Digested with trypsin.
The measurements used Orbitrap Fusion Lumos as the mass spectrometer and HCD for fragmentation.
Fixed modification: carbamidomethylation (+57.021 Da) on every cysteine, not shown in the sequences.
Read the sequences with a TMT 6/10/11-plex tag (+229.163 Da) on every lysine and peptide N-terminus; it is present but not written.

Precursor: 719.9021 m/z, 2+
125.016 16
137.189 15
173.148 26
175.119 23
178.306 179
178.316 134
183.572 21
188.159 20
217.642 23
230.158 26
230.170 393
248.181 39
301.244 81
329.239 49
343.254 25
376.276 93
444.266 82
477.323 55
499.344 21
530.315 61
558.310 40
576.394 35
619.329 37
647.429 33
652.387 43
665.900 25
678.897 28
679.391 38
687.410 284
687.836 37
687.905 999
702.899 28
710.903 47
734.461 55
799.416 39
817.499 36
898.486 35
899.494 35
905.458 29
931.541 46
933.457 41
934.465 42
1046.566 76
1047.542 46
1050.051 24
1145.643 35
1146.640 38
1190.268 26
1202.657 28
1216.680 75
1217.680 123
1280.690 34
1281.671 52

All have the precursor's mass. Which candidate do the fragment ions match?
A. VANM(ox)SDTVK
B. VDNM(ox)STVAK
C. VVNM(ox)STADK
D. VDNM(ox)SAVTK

VDNM(ox)SAVTK, listed as D.

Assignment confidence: 99%
Assignments:
- cleaved tag, 230.170
- a1, 301.244
- b1, 329.239
- y1, 376.276
- b2, 444.266
- y2, 477.323
- a3, 530.315
- b3, 558.310
- y3, 576.394
- y4, 647.429
- parent-64^2, 687.905
- parent-18^2, 710.903
- y5, 734.461
- b6-64, 799.416
- y6-64, 817.499
- b7-64, 898.486
- b7-64 iso1, 899.494
- y7-64, 931.541
- y8-64, 1046.566